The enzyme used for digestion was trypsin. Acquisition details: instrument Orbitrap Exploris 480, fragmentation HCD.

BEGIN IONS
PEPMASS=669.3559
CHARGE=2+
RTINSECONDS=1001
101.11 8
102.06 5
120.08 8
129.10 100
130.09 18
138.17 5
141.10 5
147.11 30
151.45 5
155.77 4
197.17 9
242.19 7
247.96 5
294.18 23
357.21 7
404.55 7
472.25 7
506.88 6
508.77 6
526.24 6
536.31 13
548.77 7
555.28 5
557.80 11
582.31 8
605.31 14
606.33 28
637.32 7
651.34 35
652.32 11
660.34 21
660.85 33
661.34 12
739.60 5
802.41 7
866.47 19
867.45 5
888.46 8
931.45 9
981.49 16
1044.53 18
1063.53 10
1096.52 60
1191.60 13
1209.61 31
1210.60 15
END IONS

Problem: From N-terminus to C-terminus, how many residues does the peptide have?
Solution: It contains 11 residues.

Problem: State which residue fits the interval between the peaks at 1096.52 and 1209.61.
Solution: Between the peaks lies a gap of 113.09, matching leucine or isoleucine (L/I), for which the residue mass is 113.08.

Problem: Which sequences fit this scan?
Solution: {"KLDDSKDELFK": "confident, 99%"}

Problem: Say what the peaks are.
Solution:
101.11 → a1
102.06 → imm. E
120.08 → imm. F
129.10 → y1-H2O
130.09 → y1-NH3
147.11 → y1
242.19 → b2
294.18 → y2
357.21 → b3
472.25 → b4
536.31 → y4
548.77 → y9^2
605.31 → y10^2
651.34 → y5
660.34 → prec-H2O^2
660.85 → prec-NH3^2
802.41 → b7
866.47 → y7
931.45 → b8
981.49 → y8
1044.53 → b9
1096.52 → y9
1191.60 → b10
1209.61 → y10

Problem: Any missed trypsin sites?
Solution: n = 2; after K1 and K6.

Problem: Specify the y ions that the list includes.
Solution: y1, y2, y4, y5, y7, y8, y9 and y10.

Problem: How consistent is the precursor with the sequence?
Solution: Since the calculated m/z is 669.3510, the error works out to +7.3 ppm.